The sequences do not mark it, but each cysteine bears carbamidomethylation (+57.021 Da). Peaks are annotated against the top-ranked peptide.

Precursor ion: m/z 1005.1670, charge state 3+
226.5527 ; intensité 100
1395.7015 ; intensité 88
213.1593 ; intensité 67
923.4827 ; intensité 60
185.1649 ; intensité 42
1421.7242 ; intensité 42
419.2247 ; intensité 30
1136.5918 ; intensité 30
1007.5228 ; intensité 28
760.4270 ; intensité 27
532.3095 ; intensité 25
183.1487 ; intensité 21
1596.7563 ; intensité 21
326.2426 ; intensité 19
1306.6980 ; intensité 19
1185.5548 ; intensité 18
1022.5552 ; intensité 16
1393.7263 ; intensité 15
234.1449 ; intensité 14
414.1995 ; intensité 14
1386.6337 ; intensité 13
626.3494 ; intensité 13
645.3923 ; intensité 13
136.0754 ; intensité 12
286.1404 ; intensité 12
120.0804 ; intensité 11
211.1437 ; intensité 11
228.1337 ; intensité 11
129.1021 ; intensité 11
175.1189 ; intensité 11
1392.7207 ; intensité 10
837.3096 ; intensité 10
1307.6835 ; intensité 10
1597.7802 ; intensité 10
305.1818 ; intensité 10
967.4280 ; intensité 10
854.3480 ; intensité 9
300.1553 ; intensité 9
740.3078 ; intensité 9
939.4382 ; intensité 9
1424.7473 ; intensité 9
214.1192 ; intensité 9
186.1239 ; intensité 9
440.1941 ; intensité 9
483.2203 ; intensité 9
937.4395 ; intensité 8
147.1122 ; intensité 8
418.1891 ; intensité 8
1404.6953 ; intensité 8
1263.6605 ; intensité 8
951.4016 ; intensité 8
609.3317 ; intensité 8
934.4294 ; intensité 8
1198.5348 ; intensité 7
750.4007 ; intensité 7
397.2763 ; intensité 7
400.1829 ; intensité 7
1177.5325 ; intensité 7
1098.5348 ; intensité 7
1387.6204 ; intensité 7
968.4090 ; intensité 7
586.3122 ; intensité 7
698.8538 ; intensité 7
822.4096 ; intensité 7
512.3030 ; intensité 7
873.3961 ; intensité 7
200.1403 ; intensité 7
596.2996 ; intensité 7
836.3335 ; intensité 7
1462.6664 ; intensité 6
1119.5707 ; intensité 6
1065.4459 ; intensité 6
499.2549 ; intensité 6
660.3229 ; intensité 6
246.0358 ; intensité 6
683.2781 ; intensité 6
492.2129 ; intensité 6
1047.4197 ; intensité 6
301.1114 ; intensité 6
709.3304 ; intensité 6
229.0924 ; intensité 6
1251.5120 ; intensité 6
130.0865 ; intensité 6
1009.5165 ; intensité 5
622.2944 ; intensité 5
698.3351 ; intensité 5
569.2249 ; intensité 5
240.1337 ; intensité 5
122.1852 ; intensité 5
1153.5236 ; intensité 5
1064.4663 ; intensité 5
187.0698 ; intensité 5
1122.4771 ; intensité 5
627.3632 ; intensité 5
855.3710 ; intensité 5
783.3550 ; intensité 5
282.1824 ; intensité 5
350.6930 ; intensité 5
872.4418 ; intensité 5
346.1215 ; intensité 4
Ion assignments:
* 147.1122 = y1
* 234.1449 = y2
* 305.1818 = y3
* 419.2247 = y4
* 532.3095 = y5
* 645.3923 = y6
* 923.4827 = y8
* 1022.5552 = y9
* 1136.5918 = y10
* 1306.6980 = y12
* 1421.7242 = y13
* 213.1593 = b2
* 326.2426 = b3
* 397.2763 = b4
* 512.3030 = b5
* 626.3494 = b6
* 129.1021 = y1-H2O
* 130.0865 = y1-NH3
* 1119.5707 = y10-NH3
* 1404.6953 = y13-NH3
* 1462.6664 = b14-NH3
* 185.1649 = a2
* 186.1239 = int. NV-CO
* 187.0698 = int. AD
* 200.1403 = int. NI-CO
* 214.1192 = int. NV
* 228.1337 = int. NI
* 229.0924 = int. NN
* 286.1404 = int. IDG
* 300.1553 = int. IAD
* 301.1114 = int. ADN
* 400.1829 = int. NIDG
* 414.1995 = int. IADN
* 136.0754 = immonium Y
Interpretation: VIIADNPNNNEGNNIDGLNVYDIINASK - 0.99
Monoisotopic mass: 3012.4789 Da
Precursor mass error: +0.1 ppm
Neutral mass: 3012.479 Da
Residues whose order the peaks leave open: V1-I2, P7-I15, G17-L18, Y21-D22

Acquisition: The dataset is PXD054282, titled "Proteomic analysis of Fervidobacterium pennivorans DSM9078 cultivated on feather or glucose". Taxonomy: Fervidobacterium pennivorans DSM 9078. Conditions of this sample: strain: DSM 9078; genome: CP003260. Cleavage enzyme: trypsin. Instrument for these spectra: Orbitrap Exploris 480.